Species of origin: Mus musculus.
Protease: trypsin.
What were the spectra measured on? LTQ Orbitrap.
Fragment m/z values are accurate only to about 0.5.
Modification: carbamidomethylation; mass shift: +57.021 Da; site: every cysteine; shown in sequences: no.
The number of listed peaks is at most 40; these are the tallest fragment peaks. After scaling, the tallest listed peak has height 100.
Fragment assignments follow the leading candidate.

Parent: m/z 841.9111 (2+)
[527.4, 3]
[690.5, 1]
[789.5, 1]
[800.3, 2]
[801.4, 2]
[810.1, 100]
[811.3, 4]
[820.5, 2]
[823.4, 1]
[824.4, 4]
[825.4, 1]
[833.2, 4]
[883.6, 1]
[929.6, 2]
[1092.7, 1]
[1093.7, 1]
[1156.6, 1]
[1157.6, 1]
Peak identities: 527.4 is b4; 929.6 is b8; 833.2 is prec-H2O^2
Putative peptide: LRQEGSEEGM(+15.99)YVLR
Confidence: uncertain